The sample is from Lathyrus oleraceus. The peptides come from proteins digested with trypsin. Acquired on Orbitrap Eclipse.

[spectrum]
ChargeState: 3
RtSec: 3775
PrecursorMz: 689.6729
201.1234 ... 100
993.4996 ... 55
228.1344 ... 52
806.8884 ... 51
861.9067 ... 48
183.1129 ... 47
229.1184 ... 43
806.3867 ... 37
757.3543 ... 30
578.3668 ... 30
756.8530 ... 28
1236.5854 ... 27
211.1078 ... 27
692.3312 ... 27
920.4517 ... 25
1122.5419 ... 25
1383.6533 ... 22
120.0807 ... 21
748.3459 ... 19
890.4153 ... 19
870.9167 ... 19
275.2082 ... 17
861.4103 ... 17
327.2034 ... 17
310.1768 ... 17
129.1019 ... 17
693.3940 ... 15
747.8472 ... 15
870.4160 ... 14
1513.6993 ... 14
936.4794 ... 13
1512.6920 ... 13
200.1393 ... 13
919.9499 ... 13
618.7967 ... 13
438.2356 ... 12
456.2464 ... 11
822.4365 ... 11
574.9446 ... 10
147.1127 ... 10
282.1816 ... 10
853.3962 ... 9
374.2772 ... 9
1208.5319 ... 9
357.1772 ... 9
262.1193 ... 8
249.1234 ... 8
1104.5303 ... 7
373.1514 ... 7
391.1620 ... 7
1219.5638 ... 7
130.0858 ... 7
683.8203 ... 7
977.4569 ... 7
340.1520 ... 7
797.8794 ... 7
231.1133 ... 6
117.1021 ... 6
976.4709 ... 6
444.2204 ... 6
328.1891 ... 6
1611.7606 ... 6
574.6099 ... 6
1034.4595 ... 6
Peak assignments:
120.08: immonium F
129.10: y1-H2O
130.09: y1-NH3
147.11: y1
200.14: VQ-CO internal
201.12: a2
211.11: b2-H2O
228.13: VQ internal
229.12: b2
262.12: FN internal
275.21: y2
310.18: b3-H2O
327.20: VVQ internal
328.19: b3
357.18: QVE internal
373.15: EFN-H2O internal
374.28: y3
391.16: EFN internal
438.24: b4-H2O
456.25: b4
578.37: y5
618.80: y11^2
683.82: y12-NH3^2
692.33: y12^2
693.39: y6
747.85: y13-H2O^2
748.35: y13-NH3^2
756.85: y13^2
757.35: y13^2 isotope
797.88: y14-NH3^2
806.39: y14^2
806.89: y14^2 isotope
822.44: y7
861.41: y15-H2O^2
861.91: y15-NH3^2
870.42: y15^2
870.92: y15^2 isotope
919.95: y16^2
920.45: y16^2 isotope
936.48: y8
976.47: y9-NH3
993.50: y9
1104.53: y10-H2O
1122.54: y10
1219.56: y11-NH3
1236.59: y11
1383.65: y12
1512.69: y13
1513.70: y13 isotope
1611.76: y14
Match: EVVQVEFNEGNEDGFVKK - 99%
Cleavages seen: 15 of 17; Source protein: Rhodanese-like domain-containing protein 4A, chloroplastic (KIW84_033341, A0A9D4Y0E4); Observed mass: 2065.997 Da; Residues the ladder does not order: E1-V2, G14-F15